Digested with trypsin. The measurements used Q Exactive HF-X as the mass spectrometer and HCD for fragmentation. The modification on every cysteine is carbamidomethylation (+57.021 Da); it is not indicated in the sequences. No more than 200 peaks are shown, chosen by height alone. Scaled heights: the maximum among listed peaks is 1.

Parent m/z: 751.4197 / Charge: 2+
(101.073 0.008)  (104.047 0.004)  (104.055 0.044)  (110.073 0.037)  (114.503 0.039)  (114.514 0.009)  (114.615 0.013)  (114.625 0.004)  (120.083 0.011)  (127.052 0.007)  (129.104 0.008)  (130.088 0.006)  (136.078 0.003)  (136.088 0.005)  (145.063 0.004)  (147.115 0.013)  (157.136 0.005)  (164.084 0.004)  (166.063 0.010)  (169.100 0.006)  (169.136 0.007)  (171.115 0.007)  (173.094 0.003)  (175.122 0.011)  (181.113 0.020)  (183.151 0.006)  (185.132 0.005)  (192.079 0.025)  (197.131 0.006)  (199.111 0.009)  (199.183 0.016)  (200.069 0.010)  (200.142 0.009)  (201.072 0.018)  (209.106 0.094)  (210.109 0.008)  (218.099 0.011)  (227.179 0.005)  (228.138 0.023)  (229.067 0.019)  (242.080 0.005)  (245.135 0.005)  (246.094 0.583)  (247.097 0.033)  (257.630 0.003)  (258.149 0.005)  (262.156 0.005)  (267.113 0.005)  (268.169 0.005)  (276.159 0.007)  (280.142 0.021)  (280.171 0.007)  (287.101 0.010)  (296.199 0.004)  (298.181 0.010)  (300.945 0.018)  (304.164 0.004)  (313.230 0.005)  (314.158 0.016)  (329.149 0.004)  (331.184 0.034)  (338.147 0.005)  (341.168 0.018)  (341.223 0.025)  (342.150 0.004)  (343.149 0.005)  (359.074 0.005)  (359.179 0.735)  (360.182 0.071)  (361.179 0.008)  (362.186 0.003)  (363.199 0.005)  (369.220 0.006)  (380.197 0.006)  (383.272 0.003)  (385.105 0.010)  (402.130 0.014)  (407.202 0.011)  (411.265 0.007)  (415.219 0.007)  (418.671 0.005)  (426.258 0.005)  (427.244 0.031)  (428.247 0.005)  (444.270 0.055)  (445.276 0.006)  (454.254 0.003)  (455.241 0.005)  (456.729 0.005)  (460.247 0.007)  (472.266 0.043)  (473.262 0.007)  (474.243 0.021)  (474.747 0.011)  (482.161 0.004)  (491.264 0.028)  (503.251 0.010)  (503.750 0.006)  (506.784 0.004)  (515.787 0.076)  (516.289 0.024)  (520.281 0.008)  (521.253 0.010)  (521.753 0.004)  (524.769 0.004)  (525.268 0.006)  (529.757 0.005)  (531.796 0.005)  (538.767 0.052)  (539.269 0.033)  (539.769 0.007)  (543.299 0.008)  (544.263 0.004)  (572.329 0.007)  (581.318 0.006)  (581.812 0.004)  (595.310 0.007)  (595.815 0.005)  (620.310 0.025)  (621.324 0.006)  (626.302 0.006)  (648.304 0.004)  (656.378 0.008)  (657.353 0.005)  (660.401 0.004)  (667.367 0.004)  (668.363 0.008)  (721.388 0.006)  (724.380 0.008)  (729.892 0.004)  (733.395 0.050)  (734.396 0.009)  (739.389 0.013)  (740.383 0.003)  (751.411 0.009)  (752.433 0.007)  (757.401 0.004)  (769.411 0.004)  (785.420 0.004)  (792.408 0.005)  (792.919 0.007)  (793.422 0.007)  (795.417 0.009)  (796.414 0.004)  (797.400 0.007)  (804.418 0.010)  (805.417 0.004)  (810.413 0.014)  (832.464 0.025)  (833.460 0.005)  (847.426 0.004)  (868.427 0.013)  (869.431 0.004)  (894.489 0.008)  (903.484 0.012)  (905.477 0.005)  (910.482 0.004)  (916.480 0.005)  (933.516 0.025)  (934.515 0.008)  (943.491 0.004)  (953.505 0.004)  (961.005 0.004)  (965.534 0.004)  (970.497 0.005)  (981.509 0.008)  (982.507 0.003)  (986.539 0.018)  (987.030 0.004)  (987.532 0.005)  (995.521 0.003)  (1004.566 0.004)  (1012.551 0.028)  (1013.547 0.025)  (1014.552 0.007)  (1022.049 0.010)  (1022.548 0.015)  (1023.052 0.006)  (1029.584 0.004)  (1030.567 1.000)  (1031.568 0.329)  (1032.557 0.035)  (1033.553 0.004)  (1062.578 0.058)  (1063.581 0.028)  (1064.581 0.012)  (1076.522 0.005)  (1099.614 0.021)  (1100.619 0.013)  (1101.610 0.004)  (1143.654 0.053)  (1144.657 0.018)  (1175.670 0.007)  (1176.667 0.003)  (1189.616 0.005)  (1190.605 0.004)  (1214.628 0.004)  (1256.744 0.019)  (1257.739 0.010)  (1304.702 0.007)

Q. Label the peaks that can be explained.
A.
* 175.122 = y(1) +R
* 262.156 = y(2) +S
* 491.264 = y(4) +QT
* 620.310 = y(5) +E
* 733.395 = y(6) +I
* 832.464 = y(7) +V
* 933.516 = y(8) +T
* 1030.567 = y(9) +P
* 515.787 = y(9)^2
* 1143.654 = y(10) +I
* 572.329 = y(10)^2
* 1256.744 = y(11) +L
* 246.094 = b(2) +MN
* 359.179 = b(3) +L
* 472.266 = b(4) +I
* 916.480 = y(8)-NH3
* 1012.551 = y(9)-H2O
* 506.784 = y(9)-H2O^2
* 229.067 = b(2)-NH3
* 341.168 = b(3)-H2O
* 342.150 = b(3)-NH3
* 454.254 = b(4)-H2O
* 455.241 = b(4)-NH3
* 218.099 = a(2)
* 331.184 = a(3)
* 444.270 = a(4)
* 171.115 = PT-CO internal
* 199.111 = PT internal
* 199.183 = LI-CO internal
* 200.142 = NL-CO internal
* 227.179 = LI internal
* 228.138 = NL internal
* 280.171 = PTV-H2O internal
* 298.181 = PTV internal
* 341.223 = NLI internal
* 411.265 = IPTV internal
* 101.073 = imm(Q)
* 104.055 = imm(M)
* 247.097 = b(2)+i
* 360.182 = b(3)+i
* 445.276 = a(4)+i
* 516.289 = y(9)^2+i
* 734.396 = y(6)+i
* 833.460 = y(7)+i
* 934.515 = y(8)+i
* 1013.547 = y(9)-H2O+i
* 1014.552 = y(9)-H2O+2i
* 1031.568 = y(9)+i
* 1144.657 = y(10)+i
* 1257.739 = y(11)+i

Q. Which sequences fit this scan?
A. {"MNLIPTVIEQTSR": "99%"}

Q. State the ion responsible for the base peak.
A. For m/z 1030.567, the assignment is y(9): the last 9 residues (PTVIEQTSR), charge 1+.